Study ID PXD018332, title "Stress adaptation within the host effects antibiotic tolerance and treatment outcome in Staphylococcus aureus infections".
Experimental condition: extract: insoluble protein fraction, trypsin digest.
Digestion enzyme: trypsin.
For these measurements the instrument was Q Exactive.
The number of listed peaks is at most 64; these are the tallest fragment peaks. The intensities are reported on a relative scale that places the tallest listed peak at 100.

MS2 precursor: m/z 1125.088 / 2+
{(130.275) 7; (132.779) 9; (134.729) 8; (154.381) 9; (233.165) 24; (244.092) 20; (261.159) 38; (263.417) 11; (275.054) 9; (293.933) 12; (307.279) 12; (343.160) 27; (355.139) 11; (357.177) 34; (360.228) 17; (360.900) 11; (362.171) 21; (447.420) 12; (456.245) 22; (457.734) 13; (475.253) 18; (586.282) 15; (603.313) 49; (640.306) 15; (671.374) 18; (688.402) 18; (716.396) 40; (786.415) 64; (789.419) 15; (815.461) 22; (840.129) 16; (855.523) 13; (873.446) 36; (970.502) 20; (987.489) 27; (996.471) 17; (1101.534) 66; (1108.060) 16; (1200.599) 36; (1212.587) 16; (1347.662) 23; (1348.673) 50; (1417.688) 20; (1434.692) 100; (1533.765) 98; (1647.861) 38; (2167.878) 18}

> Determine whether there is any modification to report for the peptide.
The answer is no.

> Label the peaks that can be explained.
786.415 y6, 873.446 y7 +S, 987.489 y8 +N, 1101.534 y9 +N, 1200.599 y10 +V, 1347.662 y11 +F, 1434.692 y12 +S, 1533.765 y13 +V, 261.159 b2 +LF, 360.228 b3 +V, 475.253 b4 +D, 603.313 b5 +Q, 716.396 b6 +I, 815.461 b7 +V, 586.282 b5-NH3, 233.165 a2, 688.402 a6, 244.092 internal DQ, 343.160 internal VDQ, 357.177 internal DQI, 362.171 internal FVD, 456.245 internal VDQI, 640.306 internal PYEHL

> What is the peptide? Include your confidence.
LFVDQIVSFVNNSPYEHLK (prob. 0.99)